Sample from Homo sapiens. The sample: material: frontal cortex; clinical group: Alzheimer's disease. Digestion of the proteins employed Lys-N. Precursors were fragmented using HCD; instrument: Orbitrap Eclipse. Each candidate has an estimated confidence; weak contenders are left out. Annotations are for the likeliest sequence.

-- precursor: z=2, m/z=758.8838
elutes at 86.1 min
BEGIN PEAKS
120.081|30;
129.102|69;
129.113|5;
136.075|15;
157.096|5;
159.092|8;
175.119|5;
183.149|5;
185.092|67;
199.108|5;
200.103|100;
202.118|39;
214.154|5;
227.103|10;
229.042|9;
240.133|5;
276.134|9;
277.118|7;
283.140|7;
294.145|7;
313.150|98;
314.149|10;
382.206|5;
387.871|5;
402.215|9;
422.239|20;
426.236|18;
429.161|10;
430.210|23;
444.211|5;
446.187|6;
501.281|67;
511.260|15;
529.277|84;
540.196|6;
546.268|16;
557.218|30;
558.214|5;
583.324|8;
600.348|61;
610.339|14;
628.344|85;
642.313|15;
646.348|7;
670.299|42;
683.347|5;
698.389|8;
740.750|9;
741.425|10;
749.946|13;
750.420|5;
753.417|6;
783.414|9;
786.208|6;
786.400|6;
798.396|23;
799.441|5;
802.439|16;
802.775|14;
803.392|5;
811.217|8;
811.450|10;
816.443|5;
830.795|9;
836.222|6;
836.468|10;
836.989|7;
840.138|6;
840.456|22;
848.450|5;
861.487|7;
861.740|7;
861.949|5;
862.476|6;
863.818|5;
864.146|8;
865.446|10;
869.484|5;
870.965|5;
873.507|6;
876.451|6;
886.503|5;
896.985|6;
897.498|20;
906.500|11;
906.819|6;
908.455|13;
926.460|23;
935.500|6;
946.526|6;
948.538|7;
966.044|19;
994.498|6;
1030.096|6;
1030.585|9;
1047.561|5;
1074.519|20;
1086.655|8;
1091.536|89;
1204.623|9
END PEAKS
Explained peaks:
- 294.145: y2+ +QF
- 422.239: y3+ +K
- 865.446: y7+
- 994.498: y8+ +E
- 1091.536: y9+ +P
- 546.268: y9++
- 1204.623: y10+ +I
- 185.092: b2+ +[+42.0106]-AA
- 313.150: b3+ +Q
- 426.236: b4+ +I
- 276.134: y2-H2O+
- 277.118: y2-NH3+
- 646.348: y5-NH3+
- 1074.519: y9-NH3+
- 157.096: a2+
- 429.161: int. PESD
- 444.211: int. SDQI
- 557.218: int. PESDQ
- 120.081: imm F
Proposed sequence: [+42.0106]-AAQIPESDQIKQF
Estimated probability: 0.99
Other contenders: -
PTMs: acetylation on the N-terminus; Elemental formula: C67H105N17O23; Calculated mass: 1515.7569 Da; Matched intensity: 28%; Bond coverage: 7 of 12; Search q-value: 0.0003; Source protein: Mitochondrial import inner membrane translocase subunit Tim9 (TIMM9, Q9Y5J7); Protein's organism: Homo sapiens; Order not fixed by the main ion series: A1-A2, S7-I10, Q12-F13